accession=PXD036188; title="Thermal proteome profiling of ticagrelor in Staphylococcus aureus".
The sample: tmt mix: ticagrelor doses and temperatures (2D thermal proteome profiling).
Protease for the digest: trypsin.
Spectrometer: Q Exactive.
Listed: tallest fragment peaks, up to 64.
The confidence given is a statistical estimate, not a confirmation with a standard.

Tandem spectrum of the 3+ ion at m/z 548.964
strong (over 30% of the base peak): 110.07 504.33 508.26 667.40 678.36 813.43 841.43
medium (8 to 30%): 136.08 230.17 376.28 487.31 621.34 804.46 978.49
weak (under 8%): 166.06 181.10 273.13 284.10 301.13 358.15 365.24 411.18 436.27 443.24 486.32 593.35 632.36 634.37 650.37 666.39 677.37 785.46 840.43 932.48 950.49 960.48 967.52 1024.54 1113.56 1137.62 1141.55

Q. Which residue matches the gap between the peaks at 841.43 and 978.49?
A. The gap amounts to 137.06; the matching residue is histidine (H) at residue mass 137.06.

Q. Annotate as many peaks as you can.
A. 110.07: imm H; 678.36: b4; 667.40: y3; 841.43: b5; 504.33: y2; 508.26: b2; 813.43: a5; 136.08: imm Y; 376.28: y1; 230.17: tag ion; 804.46: y4; 487.31: y2-NH3; 978.49: b6; 621.34: b3; 301.13: internal YH; 273.13: internal YH-CO; 950.49: y5-NH3; 486.32: y2-H2O; 1024.54: y6; 1137.62: y7; 650.37: y3-NH3; 593.35: a3; 365.24: a1; 960.48: b6-H2O; 1141.55: b7; 358.15: internal GYH; 967.52: y5; 1113.56: a7

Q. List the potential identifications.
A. [TMT6plex]-YDIGYHYQK[TMT6plex] [near certain]

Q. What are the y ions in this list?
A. y1, y2, y3, y4, y5, y6 and y7.